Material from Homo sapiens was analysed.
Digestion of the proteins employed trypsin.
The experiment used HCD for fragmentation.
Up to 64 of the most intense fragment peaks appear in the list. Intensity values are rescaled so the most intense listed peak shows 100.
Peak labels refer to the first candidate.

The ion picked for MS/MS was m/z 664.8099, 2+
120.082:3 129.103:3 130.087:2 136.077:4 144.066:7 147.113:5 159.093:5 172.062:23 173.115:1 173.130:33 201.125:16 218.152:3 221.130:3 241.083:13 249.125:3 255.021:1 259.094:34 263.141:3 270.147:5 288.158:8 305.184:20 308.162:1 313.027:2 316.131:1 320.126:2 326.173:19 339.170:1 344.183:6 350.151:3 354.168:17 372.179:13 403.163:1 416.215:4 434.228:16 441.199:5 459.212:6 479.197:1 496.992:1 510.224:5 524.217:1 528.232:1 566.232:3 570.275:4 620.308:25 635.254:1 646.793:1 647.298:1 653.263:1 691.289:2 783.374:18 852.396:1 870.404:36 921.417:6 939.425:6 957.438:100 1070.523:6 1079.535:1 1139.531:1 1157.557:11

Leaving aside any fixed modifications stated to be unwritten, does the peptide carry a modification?
Yes, it has acetylation on the N-terminus.

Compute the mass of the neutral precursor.
Mass (neutral) 1327.605 Da, computed as (m/z − 1.00728) × 2.

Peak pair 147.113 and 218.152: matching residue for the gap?
A difference of 71.039 is observed; it matches alanine (A), residue mass 71.037.

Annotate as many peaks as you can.
y8 957.438, y7 870.404, b2 259.094, y5 620.308, b1 172.062, y3 305.184, y6 783.374, b3-H2O 354.168, y2-NH3 201.125, y4 434.228, b3 372.179, b2-H2O 241.083, y10 1157.557, y3-NH3 288.158, a1 144.066, a3 344.183, y9 1070.523, b4 459.212, y8-H2O 939.425, y1 147.113, b4-H2O 441.199, imm W 159.093, y10-H2O++ 570.275, y4-H2O 416.215, imm Y 136.077, y2 218.152, y1-H2O 129.103, internal YW 350.151, internal SYWE 566.232, y1-NH3 130.087, internal YWE 479.197, b5-H2O 528.232, internal WES 403.163, internal WE 316.131, internal SSYW 524.217, y7-H2O 852.396

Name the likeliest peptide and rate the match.
(+42.01)-ESLSSYWESAK, high, 99%

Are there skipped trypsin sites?
It has none.

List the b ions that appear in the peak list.
b1, b2, b3 and b4.

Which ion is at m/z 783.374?
The ion y6 gives the peak at m/z 783.374; it corresponds to the last 6 residues (YWESAK), charge 1+.

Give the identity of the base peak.
Peak at m/z 957.438, assigned y8: the last 8 residues (SSYWESAK), charge 1+.